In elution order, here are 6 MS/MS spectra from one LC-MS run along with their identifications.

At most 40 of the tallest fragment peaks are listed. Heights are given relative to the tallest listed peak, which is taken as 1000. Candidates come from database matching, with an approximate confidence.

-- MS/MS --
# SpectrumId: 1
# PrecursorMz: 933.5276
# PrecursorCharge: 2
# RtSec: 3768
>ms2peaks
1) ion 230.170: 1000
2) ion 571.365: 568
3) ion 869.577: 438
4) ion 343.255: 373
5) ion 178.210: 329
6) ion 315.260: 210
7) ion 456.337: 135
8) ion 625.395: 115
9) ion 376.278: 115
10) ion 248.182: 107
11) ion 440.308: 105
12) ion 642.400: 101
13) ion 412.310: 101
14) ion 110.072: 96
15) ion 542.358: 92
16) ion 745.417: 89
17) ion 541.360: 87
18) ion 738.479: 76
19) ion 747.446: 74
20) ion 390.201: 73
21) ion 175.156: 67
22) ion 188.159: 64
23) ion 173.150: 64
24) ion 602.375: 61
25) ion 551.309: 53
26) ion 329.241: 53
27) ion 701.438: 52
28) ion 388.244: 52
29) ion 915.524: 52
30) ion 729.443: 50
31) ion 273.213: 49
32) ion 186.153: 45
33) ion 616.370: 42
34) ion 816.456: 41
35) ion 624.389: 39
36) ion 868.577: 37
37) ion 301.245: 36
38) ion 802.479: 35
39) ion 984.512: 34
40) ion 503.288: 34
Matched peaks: 376.28 y1 +K(+229.16), 602.38 y3 +PE, 390.20 b1 +(+229.16)-C(+57.02), 503.29 b2 +L, 616.37 b3 +L, 745.42 b4 +E, 816.46 b5 +A, 915.52 b6 +V, 230.17 tag ion
Proposed peptide: (+229.16)-C(+57.02)LLEAVSVYPEK(+229.16) - 85%
Monoisotopic mass: 1865.0374 Da | Matched intensity: 29% | Bonds covered: 8 of 11 | Taxon: Mus musculus | Observed mass: 1865.041 Da

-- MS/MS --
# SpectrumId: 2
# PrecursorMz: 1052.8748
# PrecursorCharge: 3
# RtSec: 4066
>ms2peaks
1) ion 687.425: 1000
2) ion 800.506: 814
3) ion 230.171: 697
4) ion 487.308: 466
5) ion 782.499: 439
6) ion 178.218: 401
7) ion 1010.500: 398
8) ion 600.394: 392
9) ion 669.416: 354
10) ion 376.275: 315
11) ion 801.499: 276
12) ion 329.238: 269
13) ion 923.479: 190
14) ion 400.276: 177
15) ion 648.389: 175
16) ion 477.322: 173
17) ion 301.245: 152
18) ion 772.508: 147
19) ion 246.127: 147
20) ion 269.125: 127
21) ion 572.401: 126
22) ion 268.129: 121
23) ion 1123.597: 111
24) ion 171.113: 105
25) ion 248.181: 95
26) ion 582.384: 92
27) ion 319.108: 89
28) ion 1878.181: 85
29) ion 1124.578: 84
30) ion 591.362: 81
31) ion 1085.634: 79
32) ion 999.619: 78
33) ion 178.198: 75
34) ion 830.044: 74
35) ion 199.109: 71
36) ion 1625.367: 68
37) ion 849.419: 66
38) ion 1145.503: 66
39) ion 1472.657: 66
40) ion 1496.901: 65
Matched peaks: 376.28 y1 +K(+229.16), 477.32 y2 +T, 591.36 y3 +N, 648.39 y4 +G, 923.48 y6 +GW(+31.99), 1010.50 y7 +S, 1123.60 y8 +I, 329.24 b1 +(+229.16)-V, 400.28 b2 +A, 487.31 b3 +S, 600.39 b4 +I, 687.43 b5 +S, 800.51 b6 +L, 1085.63 b9 +PTS, 582.38 b4-H2O, 669.42 b5-H2O, 782.50 b6-H2O, 301.25 a1, 572.40 a4, 772.51 a6, 171.11 internal PT-CO, 199.11 internal PT, 319.11 internal SC(+57.02)A, 230.17 tag ion
Proposed peptide: (+229.16)-VASISLPTSC(+57.02)ASAGTQC(+57.02)LISGW(+31.99)GNTK(+229.16) - 90%
Monoisotopic mass: 3155.5997 Da | Matched intensity: 78% | Bonds covered: 14 of 25 | Taxon: Bos taurus | Observed mass: 3155.603 Da

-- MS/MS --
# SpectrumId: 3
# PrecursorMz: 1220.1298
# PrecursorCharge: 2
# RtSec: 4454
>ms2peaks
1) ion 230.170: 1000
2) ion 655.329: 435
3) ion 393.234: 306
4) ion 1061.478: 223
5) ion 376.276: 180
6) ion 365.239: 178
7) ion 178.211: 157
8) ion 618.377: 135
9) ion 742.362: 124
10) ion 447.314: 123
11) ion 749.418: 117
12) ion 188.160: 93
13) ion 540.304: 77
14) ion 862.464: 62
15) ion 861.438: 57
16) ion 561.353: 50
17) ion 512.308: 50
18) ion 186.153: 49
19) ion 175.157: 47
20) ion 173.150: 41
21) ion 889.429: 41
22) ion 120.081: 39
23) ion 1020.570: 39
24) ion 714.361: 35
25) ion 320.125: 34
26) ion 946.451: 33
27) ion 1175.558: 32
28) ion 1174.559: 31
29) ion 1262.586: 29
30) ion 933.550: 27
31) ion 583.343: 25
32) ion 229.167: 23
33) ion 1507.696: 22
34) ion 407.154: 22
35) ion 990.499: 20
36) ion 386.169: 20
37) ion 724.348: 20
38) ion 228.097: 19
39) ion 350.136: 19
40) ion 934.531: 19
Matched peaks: 376.28 y1 +K(+229.16), 447.31 y2 +A, 561.35 y3 +N, 618.38 y4 +G, 749.42 y5 +M, 1020.57 y8 +SAI, 393.23 b1 +(+229.16)-Y, 540.30 b2 +F, 655.33 b3 +D, 742.36 b4 +S, 889.43 b5 +F, 946.45 b6 +G, 1061.48 b7 +D, 1174.56 b8 +L, 724.35 b4-H2O, 365.24 a1, 512.31 a2, 714.36 a4, 861.44 a5, 320.13 internal FGD, 350.14 internal FDS, 407.15 internal DSFG, 120.08 immonium F, 230.17 tag ion, 1175.56 b8 13C
Proposed peptide: (+229.16)-YFDSFGDLSSASAIMGNAK(+229.16) - 90%
Monoisotopic mass: 2438.2194 Da | Matched intensity: 84% | Bonds covered: 14 of 18 | Observed mass: 2438.245 Da

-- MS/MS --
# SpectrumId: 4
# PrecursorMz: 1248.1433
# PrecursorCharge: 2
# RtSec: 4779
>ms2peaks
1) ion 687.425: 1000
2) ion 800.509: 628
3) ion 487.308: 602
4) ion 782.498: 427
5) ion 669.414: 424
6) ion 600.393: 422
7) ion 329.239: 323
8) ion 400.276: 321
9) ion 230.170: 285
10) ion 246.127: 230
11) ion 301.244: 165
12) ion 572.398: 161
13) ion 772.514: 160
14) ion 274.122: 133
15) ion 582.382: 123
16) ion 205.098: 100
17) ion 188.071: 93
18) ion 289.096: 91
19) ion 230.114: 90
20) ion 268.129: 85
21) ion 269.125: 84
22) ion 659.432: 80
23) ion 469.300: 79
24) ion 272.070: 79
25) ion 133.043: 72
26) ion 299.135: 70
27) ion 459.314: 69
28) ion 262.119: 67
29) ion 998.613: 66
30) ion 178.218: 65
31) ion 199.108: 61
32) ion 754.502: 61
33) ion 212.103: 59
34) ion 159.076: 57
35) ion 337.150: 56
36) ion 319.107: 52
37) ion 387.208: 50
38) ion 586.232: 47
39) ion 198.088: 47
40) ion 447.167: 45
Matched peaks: 205.10 y1 +W, 262.12 y2 +G, 329.24 b1 +(+229.16)-V, 400.28 b2 +A, 487.31 b3 +S, 600.39 b4 +I, 687.43 b5 +S, 800.51 b6 +L, 998.61 b8 +PT, 469.30 b3-H2O, 582.38 b4-H2O, 669.41 b5-H2O, 782.50 b6-H2O, 301.24 a1, 459.31 a3, 572.40 a4, 659.43 a5, 772.51 a6, 159.08 internal AS, 199.11 internal PT, 212.10 internal TQ-H2O, 230.11 internal TQ, 246.13 internal C(+57.02)L-CO, 274.12 internal C(+57.02)L, 289.10 internal QC(+57.02), 319.11 internal SC(+57.02)A, 387.21 internal C(+57.02)LI, 447.17 internal GTQC(+57.02), 133.04 immonium C(cam), 230.17 tag ion
Proposed peptide: (+229.16)-VASISLPTSC(+57.02)ASAGTQC(+57.02)LISGW - 90%
Monoisotopic mass: 2494.2399 Da | Matched intensity: 90% | Bonds covered: 9 of 21 | Taxon: Bos taurus | Observed mass: 2494.272 Da

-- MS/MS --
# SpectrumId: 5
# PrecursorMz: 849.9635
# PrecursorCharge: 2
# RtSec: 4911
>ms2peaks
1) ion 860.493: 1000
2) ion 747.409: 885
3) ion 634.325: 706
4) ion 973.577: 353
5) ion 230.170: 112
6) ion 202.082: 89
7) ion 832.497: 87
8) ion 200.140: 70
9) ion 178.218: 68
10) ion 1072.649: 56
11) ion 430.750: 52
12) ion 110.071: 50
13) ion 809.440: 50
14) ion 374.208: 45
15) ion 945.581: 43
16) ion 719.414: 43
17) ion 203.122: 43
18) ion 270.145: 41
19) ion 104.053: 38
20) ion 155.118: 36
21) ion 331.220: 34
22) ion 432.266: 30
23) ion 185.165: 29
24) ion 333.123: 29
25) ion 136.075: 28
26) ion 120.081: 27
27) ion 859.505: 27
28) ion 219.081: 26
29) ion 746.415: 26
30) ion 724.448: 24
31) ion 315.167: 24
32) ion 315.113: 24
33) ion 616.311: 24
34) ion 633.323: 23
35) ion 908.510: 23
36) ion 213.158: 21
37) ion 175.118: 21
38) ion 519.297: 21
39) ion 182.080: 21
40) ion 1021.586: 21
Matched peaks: 182.08 y1 +Y, 331.22 b1 +(+229.16)-T, 432.27 b2 +T, 519.30 b3 +S, 634.33 b4 +D, 747.41 b5 +L, 860.49 b6 +L, 973.58 b7 +L, 1072.65 b8 +V, 616.31 b4-H2O, 719.41 a5, 832.50 a6, 945.58 a7, 185.17 internal LV-CO, 202.08 internal SN, 213.16 internal LV, 219.08 internal MS, 315.11 internal MSN-H2O, 315.17 internal SNL, 333.12 internal MSN, 104.05 immonium M, 136.08 immonium Y, 230.17 tag ion
Proposed peptide: (+229.16)-TTSDLLLVMSNLY - 99%
Monoisotopic mass: 1697.9113 Da | Matched intensity: 85% | Bonds covered: 9 of 12 | Taxon: Mus musculus | Observed mass: 1697.912 Da

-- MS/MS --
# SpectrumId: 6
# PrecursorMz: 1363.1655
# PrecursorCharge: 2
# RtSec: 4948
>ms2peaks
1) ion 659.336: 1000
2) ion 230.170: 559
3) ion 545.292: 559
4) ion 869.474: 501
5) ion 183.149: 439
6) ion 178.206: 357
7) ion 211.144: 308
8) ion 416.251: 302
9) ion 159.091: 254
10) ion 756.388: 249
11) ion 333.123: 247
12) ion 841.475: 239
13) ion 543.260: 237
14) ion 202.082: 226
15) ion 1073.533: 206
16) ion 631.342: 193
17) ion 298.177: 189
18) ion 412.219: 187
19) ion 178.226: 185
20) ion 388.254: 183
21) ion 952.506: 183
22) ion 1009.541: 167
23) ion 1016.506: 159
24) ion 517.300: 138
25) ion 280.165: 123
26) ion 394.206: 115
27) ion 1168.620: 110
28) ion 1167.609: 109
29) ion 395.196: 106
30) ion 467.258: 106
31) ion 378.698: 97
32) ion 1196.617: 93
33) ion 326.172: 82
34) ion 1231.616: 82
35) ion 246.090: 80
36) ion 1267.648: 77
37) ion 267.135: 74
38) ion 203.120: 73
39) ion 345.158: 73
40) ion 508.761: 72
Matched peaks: 267.14 y2 +TF, 416.25 b1 +(+229.16)-W, 545.29 b2 +E, 659.34 b3 +N, 756.39 b4 +P, 869.47 b5 +L, 1016.51 b6 +M(+15.99), 1073.53 b7 +G, 952.51 b6-CH4SO, 388.25 a1, 517.30 a2, 631.34 a3, 841.48 a5, 183.15 internal PL-CO, 202.08 internal SN, 211.14 internal PL, 246.09 internal NM, 280.17 internal PLS-H2O, 298.18 internal PLS, 326.17 internal DPL, 333.12 internal SNM, 345.16 internal WAS, 412.22 internal PLSN, 543.26 internal PLSNM, 159.09 immonium W, 230.17 tag ion
Proposed peptide: (+229.16)-WENPLM(+15.99)GWASTADPLSNMVLTF - 90%
Monoisotopic mass: 2724.3131 Da | Matched intensity: 80% | Bonds covered: 8 of 21 | Taxon: Mus musculus | Observed mass: 2724.316 Da

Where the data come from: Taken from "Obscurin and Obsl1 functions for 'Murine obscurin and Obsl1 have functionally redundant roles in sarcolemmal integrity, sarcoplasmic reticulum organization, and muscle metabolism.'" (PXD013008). Species sampled: Mus musculus. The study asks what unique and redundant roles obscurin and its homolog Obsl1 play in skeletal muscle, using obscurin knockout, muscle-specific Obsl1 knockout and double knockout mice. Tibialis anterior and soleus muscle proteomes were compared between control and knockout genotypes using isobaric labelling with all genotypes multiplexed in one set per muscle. Whole muscle lysed, acto-myosin removed by precipitation, trypsin digest, isobaric TMT labelling, pooled and fractionated by high pH reverse phase; nano UPLC C18 on Orbitrap with HCD and EThcD fragmentation. Recorded for this sample: run type: fraction series; material: soleus muscle. The enzyme used for digestion was trypsin. Instrument: LTQ Orbitrap Elite; fragmentation: HCD.